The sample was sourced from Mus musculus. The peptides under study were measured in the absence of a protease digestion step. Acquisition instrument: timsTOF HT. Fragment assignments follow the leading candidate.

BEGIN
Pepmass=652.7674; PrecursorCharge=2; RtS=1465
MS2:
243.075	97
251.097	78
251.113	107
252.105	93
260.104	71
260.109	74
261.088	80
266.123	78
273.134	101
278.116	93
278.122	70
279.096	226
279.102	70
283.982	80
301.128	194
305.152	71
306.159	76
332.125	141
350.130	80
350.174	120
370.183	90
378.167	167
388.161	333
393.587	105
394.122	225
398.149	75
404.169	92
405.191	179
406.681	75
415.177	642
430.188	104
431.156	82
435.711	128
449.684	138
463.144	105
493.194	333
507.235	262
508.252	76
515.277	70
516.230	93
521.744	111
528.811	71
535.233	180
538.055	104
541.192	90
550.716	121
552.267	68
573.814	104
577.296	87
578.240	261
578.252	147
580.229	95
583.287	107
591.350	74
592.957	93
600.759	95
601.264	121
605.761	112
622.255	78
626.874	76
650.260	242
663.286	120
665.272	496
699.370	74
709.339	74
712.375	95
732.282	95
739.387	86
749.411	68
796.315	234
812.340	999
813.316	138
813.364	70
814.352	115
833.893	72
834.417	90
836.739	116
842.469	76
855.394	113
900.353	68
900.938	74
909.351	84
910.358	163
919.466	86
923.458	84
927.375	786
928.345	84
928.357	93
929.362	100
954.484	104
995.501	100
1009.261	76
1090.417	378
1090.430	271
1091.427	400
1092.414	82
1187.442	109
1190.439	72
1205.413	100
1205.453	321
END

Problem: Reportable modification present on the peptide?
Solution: No.

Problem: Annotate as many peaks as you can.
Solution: 278.12 -> y2 +QM | 415.18 -> y3 +H | 578.24 -> y4 +Y | 665.27 -> y5 +S | 812.34 -> y6 +F | 927.38 -> y7 +D | 1090.43 -> y8 +Y | 1205.45 -> y9 +D | 378.17 -> b3 +VDY | 493.19 -> b4 +D | 260.11 -> y2-H2O | 261.09 -> y2-NH3 | 398.15 -> y3-NH3 | 909.35 -> y7-H2O | 1187.44 -> y9-H2O | 622.26 -> b5-H2O | 350.17 -> a3 | 388.16 -> SYH internal | 394.12 -> DYD internal | 535.23 -> FSYH internal | 541.19 -> DYDF internal

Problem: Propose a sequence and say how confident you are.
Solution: VDYDFSYHQM
Chance of being right: 0.99

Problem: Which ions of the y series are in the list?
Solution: y2, y3, y4, y5, y6, y7, y8 and y9.

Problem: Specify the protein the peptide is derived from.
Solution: Mini-chromosome maintenance complex-binding protein (Mcmbp, Q8R3C0), residues 488 to 497.

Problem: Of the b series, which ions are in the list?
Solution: b3 and b4.

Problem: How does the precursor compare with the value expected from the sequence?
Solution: Computed m/z 652.7662, giving +1.8 ppm error.